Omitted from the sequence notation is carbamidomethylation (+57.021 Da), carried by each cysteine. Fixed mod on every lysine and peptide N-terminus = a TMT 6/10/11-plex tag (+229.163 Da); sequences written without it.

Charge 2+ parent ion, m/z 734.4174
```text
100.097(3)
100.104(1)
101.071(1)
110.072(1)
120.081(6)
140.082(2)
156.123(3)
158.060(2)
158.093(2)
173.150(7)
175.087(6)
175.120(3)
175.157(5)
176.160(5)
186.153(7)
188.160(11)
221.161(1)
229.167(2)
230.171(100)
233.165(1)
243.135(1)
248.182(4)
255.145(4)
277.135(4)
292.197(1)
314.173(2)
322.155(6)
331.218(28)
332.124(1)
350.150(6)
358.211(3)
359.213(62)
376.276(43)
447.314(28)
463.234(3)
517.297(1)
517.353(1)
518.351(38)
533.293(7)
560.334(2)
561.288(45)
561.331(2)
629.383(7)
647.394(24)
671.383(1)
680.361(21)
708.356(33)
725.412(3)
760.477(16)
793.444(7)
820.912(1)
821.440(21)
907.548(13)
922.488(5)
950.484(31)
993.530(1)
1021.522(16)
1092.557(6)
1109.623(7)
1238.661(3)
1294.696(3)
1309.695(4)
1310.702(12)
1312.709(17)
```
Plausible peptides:
1. EW[Oxidation]FLEAAK (90%)
Precursor mass error: +1.9 ppm
Intensity explained: 82%
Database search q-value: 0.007
Observed mass: 1466.820 Da
Stretches of unproven order: none
Identified fragments: 376.276 = y1, 447.314 = y2, 518.351 = y3, 647.394 = y4, 760.477 = y5, 907.548 = y6, 1109.623 = y7, 359.213 = b1, 561.288 = b2, 708.356 = b3, 821.440 = b4, 950.484 = b5, 1021.522 = b6, 1092.557 = b7, 629.383 = y4-H2O, 331.218 = a1, 533.293 = a2, 680.361 = a3, 793.444 = a4, 922.488 = a5, 993.530 = a6, 725.412 = p-H2O^2+, 243.135 = internal LE, 314.173 = internal LEA, 322.155 = internal W[Oxidation]F-CO, 350.150 = internal W[Oxidation]F, 463.234 = internal W[Oxidation]FL, 120.081 = imm(F), 230.171 = whole tag

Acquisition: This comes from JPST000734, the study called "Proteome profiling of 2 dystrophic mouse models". Sample source (organism): Mus musculus. Sample details: strain: C57BL/6 background; material: tibialis anterior muscle; health: mixed: healthy and Duchenne muscular dystrophy models; multiplexed genotypes: wild type, mdx, mdx52 (3 mice each); fraction: IEF fraction 48. Proteolysis was carried out with trypsin. Precursors were fragmented using HCD; instrument: Q Exactive.